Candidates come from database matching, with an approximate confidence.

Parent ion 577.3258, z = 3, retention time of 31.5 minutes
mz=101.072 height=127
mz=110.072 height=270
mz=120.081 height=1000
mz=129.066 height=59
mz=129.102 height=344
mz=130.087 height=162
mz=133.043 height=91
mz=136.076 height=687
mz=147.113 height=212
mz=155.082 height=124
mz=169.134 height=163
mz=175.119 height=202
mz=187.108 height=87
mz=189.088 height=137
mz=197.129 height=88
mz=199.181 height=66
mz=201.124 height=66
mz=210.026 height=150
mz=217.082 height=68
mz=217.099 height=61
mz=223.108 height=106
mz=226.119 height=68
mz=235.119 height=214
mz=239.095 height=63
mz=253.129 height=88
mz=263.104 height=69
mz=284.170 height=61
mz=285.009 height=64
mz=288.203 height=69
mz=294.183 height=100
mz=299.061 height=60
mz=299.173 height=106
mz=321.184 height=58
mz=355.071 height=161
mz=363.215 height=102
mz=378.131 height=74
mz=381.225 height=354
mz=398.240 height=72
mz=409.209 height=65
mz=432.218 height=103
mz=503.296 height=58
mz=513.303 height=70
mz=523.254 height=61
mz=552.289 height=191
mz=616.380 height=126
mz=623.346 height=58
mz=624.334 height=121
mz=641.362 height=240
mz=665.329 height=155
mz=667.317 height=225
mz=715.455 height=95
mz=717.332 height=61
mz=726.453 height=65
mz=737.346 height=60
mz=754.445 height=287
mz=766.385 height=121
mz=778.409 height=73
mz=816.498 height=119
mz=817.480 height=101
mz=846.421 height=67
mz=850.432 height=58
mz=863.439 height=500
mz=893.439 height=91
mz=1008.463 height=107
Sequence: DKVGLQILPVDGNPHK
Assignment confidence: 0.99
PTMs: none; Formula: C77H128N22O23; Theoretical neutral mass: 1728.9523 Da; Mass error: +1.9 ppm; Explained intensity: 42%; Cleavages seen: 10 of 15; Neutral mass: 1728.956 Da; Order taken from the database: D1-L5, G12-N13
Peak annotations: 147.113 -> y1 | 284.170 -> y2 | 381.225 -> y3 | 552.289 -> y5 | 667.317 -> y6 | 766.385 -> y7 | 863.439 -> y8 | 432.218 -> y8^2 | 513.303 -> b5 | 641.362 -> b6 | 321.184 -> b6^2 | 754.445 -> b7 | 129.102 -> y1-H2O | 130.087 -> y1-NH3 | 363.215 -> y3-H2O | 226.119 -> b2-H2O | 623.346 -> b6-H2O | 624.334 -> b6-NH3 | 726.453 -> a7 | 299.173 -> int(GLQ) | 398.240 -> int(VGLQ) | 101.072 -> imm Q | 110.072 -> imm H

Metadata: The sample material stems from Homo sapiens. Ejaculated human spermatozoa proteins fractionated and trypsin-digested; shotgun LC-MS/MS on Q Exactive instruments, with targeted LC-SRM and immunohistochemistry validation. Experimental condition: material: ejaculated spermatozoa. For digestion, trypsin was used. Precursors were fragmented using HCD.